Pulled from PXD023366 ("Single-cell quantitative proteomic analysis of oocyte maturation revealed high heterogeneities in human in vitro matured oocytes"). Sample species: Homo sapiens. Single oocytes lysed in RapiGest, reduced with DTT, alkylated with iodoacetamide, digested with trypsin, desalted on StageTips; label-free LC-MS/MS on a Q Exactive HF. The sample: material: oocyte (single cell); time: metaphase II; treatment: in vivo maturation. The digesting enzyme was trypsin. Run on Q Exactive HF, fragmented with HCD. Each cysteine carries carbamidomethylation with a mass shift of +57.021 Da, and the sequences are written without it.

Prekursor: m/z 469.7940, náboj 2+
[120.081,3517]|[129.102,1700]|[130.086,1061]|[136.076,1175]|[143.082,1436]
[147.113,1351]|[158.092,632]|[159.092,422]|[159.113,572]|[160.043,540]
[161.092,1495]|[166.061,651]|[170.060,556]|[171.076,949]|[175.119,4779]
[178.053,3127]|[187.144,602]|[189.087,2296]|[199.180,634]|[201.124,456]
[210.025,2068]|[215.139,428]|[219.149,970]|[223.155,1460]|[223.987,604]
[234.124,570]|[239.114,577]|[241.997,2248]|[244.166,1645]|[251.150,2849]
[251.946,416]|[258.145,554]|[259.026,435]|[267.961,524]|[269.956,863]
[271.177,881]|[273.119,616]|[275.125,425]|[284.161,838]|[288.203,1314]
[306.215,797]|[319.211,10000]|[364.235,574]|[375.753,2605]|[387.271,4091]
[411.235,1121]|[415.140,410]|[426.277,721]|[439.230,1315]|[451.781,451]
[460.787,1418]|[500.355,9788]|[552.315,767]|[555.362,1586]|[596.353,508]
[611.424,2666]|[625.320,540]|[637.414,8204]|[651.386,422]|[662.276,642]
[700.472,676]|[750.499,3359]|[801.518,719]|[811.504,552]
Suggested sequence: HTLLSLVR 0.85; something unlisted 0.15
PTMs: none
Formula: C42H75N13O11
Calculated mass: 937.5709 Da
Precursor error: +2.7 ppm
Intensity explained: 13%
Species: Homo sapiens
Order not shown by the fragments: L3-S5, L6-V7
Interpreted peaks:
m/z 158.092: y1-NH3
m/z 175.119: y1
m/z 239.114: b2
m/z 387.271: y3
m/z 460.787: parent-H2O++
m/z 552.315: b5
m/z 700.472: y6
m/z 801.518: y7